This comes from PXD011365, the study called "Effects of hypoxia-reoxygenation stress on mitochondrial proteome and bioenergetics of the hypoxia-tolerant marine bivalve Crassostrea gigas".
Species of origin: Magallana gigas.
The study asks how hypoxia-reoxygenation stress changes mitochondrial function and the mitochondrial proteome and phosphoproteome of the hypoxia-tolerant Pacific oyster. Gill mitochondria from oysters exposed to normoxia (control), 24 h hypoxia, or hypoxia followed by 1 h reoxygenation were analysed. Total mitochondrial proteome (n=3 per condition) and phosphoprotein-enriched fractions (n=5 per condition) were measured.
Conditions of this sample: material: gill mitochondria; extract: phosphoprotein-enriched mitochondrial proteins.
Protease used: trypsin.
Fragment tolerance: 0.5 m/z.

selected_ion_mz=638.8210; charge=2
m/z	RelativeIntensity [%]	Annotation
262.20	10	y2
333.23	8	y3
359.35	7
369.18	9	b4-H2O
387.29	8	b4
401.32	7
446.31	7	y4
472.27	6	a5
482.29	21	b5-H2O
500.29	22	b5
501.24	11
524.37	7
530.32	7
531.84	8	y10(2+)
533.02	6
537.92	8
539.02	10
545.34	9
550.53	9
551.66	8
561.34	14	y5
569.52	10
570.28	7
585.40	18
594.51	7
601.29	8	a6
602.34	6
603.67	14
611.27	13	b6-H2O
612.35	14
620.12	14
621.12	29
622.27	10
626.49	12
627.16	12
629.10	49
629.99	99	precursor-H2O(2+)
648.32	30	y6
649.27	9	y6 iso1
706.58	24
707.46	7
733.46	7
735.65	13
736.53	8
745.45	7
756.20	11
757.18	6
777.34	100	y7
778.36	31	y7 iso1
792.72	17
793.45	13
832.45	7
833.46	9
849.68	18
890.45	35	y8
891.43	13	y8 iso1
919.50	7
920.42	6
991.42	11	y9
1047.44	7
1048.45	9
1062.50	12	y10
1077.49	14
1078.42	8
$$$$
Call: VDATIESDLASR, very high, 99%
Modifications: none
Formula: C52H89N15O22
Error: -2.5 ppm
Share of listed intensity explained: 49%
Order taken from the database: V1-D2, S11-R12